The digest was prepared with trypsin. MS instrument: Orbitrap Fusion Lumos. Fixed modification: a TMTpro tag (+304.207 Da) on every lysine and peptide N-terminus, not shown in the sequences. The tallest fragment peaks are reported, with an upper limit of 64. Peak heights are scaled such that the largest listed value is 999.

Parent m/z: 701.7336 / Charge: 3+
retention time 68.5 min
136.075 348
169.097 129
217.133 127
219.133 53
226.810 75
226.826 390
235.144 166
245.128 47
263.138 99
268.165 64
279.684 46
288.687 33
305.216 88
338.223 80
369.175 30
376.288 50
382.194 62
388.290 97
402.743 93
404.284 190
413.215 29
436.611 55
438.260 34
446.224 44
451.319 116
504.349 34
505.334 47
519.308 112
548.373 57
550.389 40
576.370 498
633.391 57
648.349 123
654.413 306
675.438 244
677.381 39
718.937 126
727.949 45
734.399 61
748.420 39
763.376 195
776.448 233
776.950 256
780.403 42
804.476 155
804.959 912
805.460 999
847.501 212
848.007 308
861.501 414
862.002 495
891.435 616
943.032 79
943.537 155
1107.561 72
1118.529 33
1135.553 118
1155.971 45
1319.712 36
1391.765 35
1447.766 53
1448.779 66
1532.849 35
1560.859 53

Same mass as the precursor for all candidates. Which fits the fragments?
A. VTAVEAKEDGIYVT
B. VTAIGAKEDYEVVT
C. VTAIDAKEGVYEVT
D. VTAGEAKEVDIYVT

VTAVEAKEDGIYVT, option A. Matched b and y ions per candidate: 13 for A, 5 for B, 8 for C and 9 for D.

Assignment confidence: high
Peak identities: {"219.133": "y2", "382.194": "y3", "404.284": "b1", "505.334": "b2", "576.370": "b3", "675.438": "b4", "804.476": "b5", "654.413": "b7(2+)", "718.937": "b8(2+)", "776.448": "b9(2+)", "804.959": "b10(2+)", "861.501": "b11(2+)", "943.032": "b12(2+)", "376.288": "a1", "548.373": "a3", "633.391": "internal EAK", "677.381": "internal KED", "734.399": "internal KEDG", "748.420": "internal AKED", "136.075": "Imm-Y", "305.216": "whole tag", "776.950": "b9(2+) isotope", "805.460": "b10(2+) isotope", "862.002": "b11(2+) isotope", "943.537": "b12(2+) isotope"}